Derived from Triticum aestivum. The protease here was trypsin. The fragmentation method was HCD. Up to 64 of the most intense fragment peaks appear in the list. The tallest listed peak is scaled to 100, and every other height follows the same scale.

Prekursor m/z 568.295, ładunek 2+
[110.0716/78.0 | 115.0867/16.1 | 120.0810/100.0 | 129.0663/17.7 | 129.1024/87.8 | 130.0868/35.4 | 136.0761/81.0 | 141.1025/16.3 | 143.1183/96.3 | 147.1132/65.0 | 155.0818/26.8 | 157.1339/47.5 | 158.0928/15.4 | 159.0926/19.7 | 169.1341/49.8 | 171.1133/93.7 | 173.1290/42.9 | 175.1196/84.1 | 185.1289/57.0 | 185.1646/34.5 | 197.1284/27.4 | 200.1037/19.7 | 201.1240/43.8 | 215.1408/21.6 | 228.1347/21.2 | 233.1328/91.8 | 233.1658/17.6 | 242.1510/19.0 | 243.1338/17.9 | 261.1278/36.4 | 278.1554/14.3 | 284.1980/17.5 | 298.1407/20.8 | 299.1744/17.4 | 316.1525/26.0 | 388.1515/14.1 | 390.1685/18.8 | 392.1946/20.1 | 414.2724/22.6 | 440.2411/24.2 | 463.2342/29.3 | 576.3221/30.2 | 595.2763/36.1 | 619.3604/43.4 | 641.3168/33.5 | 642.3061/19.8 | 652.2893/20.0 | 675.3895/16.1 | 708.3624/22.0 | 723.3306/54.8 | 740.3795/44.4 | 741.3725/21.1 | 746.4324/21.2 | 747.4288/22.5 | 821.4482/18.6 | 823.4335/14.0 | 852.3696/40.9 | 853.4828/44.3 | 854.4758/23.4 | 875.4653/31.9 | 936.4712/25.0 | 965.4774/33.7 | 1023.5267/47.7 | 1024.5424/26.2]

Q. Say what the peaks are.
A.
147.1132,y1
278.1554,y2
392.1946,y3
463.2342,y4
576.3221,y5
675.3895,y6
746.4324,y7
875.4653,y8
261.1278,b2
390.1685,b3
129.1024,y1-H2O
130.0868,y1-NH3
197.1284,b2-CH4SO
233.1328,a2

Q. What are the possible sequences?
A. M(ox)LEAVLANMK, very high
Likely also present: IAVQAGAAGIIVSNHGAR [z=3] - y1 175.1196, b2 185.1289, b3 284.1980, y4 440.2411, y6 641.3168, y7 740.3795